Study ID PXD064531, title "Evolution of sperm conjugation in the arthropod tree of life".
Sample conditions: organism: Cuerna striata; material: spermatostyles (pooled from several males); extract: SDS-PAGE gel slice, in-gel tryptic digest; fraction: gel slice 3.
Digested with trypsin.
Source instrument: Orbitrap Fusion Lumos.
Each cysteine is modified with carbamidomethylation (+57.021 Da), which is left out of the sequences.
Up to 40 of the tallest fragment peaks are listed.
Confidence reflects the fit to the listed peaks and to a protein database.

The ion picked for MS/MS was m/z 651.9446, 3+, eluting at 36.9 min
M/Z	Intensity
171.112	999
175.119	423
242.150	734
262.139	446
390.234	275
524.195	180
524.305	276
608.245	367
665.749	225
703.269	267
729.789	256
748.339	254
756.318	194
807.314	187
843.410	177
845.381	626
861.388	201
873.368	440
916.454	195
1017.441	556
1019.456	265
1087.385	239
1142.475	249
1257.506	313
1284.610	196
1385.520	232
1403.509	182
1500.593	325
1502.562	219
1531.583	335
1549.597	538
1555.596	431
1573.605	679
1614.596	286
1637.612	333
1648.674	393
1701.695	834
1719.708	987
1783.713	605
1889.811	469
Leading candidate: AVAVAGM[Oxidation]GPEPGDDQDKDK and a calcium ion in place of two protons (+37.947 Da), position not fixed by the fragments
P(correct): 35%
Alternatives: another sequence or form [65%]
Precursor neutral mass: 1952.812 Da
Fragment annotation: 171.11 (b_2) | 242.15 (b_3) | 262.14 (y_2) | 390.23 (y_3) | 748.34 (y_6) | 807.31 (y_15++) | 1017.44 (y_9) | 1142.48 (b_13-CH4SO) | 1257.51 (b_14-CH4SO) | 1500.59 (b_16-CH4SO) | 1549.60 (y_15-CH4SO) | 1648.67 (y_16-CH4SO) | 1719.71 (y_17-CH4SO) | 1783.71 (y_17)